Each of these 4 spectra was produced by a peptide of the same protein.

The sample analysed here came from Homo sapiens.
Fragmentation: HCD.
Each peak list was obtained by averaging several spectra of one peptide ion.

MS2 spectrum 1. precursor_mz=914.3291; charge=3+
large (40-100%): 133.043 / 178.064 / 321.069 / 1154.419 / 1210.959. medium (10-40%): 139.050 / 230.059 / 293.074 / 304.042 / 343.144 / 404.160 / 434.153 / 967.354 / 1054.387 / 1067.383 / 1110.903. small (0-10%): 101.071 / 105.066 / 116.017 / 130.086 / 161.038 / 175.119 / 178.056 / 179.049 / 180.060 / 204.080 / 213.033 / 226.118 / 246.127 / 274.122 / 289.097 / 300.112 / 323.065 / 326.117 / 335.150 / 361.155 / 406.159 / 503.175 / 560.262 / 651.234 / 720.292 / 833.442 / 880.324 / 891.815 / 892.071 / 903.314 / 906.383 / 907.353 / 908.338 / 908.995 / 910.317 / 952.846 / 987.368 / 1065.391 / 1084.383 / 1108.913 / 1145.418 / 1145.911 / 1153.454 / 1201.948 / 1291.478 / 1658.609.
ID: C[+57.0215]C[+57.0215]ISSC[+57.0215]C[+57.0215]RPSC[+57.0215]C[+57.0215]VSSC[+57.0215]C[+57.0215]RPQC[+57.0215]
Confidence in the match: confident
Peak labels: 1154.419 y18^2, 321.069 b2, 1210.959 y19^2, 133.043 a1, 1110.903 y17^2, 343.144 C[+57.0215]IS-H2O internal, 1054.387 y8, 434.153 b3, 404.160 y3, 293.074 a2, 1067.383 y16^2, 967.354 y7, 1145.911 y18-NH3^2, 179.049 y1, 161.038 y1-H2O, 246.127 C[+57.0215]I-CO internal, 987.368 y15^2, 880.324 y6, 226.118 PQ internal, 406.159 a3, 1153.454 y9, 907.353 y14^2, 289.097 y2-H2O, 503.175 b4-H2O, 720.292 y5, 1084.383 b8, 1145.418 y18-H2O^2, 560.262 y4, 361.155 C[+57.0215]IS internal, 1201.948 y19-H2O^2, 274.122 C[+57.0215]I internal, 101.071 imm Q

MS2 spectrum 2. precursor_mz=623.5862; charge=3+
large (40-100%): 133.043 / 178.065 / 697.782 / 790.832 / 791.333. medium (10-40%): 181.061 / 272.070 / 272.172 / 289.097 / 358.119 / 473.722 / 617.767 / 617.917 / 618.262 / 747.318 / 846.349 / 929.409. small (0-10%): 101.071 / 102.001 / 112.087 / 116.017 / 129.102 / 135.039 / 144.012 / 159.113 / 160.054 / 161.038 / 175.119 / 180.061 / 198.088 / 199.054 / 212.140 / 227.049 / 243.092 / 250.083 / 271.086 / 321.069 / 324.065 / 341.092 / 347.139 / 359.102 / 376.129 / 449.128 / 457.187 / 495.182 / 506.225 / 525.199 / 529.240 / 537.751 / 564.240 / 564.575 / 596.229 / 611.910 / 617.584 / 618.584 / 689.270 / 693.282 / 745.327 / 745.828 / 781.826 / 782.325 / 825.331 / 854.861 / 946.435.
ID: C[+57.0215]QSVC[+57.0215]C[+57.0215]QPTC[+57.0215]C[+57.0215]RPR
Confidence in the match: confident
Peak labels: 791.333 y12^2 M+1, 790.832 y12^2, 697.782 y10^2, 133.043 a1, 289.097 b2, 747.318 y11^2, 846.349 y13-NH3^2, 618.262 prec-NH3^3 M+1, 617.767 y9^2, 473.722 y7^2, 929.409 y7-NH3, 272.070 b2-NH3, 272.172 y2, 617.917 prec-NH3^3, 358.119 b3-H2O, 376.129 b3, 854.861 y13^2, 175.119 y1, 617.584 prec-H2O^3, 321.069 C[+57.0215]C[+57.0215] internal, 537.751 y8^2, 689.270 y10-NH3^2, 782.325 y12-NH3^2, 271.086 b2-H2O, 449.128 C[+57.0215]C[+57.0215]Q internal, 112.087 imm R-NH3, 359.102 b3-NH3, 457.187 b4-H2O, 347.139 SVC[+57.0215] internal, 946.435 y7, 529.240 y8-NH3^2, 101.071 imm Q, 781.826 y12-H2O^2

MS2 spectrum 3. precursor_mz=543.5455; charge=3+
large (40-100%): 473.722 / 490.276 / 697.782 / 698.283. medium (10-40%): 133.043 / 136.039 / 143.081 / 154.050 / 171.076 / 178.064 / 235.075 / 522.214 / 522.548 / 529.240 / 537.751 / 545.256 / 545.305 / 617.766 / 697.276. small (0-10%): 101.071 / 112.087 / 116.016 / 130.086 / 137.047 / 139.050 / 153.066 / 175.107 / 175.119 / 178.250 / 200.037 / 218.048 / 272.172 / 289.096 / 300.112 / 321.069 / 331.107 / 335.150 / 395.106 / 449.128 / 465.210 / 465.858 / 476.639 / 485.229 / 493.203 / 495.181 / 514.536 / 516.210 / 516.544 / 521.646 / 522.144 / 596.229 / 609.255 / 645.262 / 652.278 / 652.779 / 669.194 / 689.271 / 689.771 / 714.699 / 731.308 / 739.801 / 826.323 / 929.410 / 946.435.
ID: SM[+15.9949]C[+57.0215]C[+57.0215]QPTC[+57.0215]C[+57.0215]RPR
Confidence in the match: confident
Peak labels: 698.283 y10^2 M+1, 697.782 y10^2, 473.722 y7^2, 617.766 y9^2, 522.548 prec-CH4SO^3 M+1, 171.076 b2-CH4SO, 522.214 prec-CH4SO^3, 133.043 imm C(cam), 235.075 b2, 537.751 y8^2, 529.240 y8-NH3^2, 929.410 y7-NH3, 272.172 y2, 175.119 y1, 689.771 y10-NH3^2 M+1, 689.271 y10-NH3^2, 449.128 C[+57.0215]C[+57.0215]Q internal, 465.210 y7-NH3^2, 331.107 b3-CH4SO, 112.087 imm R-NH3, 395.106 b3, 101.071 imm Q, 946.435 y7, 731.308 y5-NH3, 609.255 y9-NH3^2, 514.536 y11^3

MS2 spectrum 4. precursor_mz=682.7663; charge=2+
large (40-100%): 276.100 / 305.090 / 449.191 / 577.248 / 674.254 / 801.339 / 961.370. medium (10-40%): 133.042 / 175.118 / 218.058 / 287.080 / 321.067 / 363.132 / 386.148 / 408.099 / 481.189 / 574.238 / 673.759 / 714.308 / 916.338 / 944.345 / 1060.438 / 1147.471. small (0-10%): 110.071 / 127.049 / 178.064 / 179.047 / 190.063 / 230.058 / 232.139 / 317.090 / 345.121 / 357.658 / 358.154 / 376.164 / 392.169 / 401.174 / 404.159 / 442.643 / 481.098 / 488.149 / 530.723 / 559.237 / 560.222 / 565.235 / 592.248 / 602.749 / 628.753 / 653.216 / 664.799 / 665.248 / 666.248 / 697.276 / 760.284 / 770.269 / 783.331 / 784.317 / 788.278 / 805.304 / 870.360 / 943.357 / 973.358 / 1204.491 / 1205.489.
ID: C[+57.0215]GSVC[+57.0215]SHQGC[+57.0215]GR
Confidence in the match: confident
Peak labels: 961.370 y8, 801.339 y7, 674.254 prec-NH3^2, 449.191 y4, 577.248 y5, 305.090 b3, 714.308 y6, 287.080 b3-H2O, 1060.438 y9, 673.759 prec-H2O^2, 481.189 y8^2, 218.058 b2, 386.148 b4-H2O, 1147.471 y10, 133.042 a1, 944.345 y8-NH3, 574.238 y10^2, 916.338 b8, 175.118 y1, 602.749 y11^2, 788.278 b7, 560.222 y5-NH3, 530.723 y9^2, 760.284 a7, 392.169 y3, 770.269 b7-H2O, 376.164 a4, 404.159 b4, 232.139 y2, 1205.489 y11 M+1, 784.317 y7-NH3, 357.658 y6^2, 110.071 imm H, 943.357 y8-H2O, 973.358 b9, 1204.491 y11, 783.331 y7-H2O, 565.235 y10-H2O^2, 190.063 a2, 401.174 y7^2, 697.276 y6-NH3

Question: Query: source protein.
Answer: Keratin-associated protein 4-11 (KRTAP4-11, Q9BYQ6).

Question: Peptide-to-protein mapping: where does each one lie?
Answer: CGSVCSHQGCGR (6-17), CQSVCCQPTCCRPR (55-68), SMCCQPTCCRPR (92-103), CCISSCCRPSCCVSSCCRPQC (104-124).

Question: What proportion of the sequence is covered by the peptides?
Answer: covered=59; length=195 residues; coverage=30%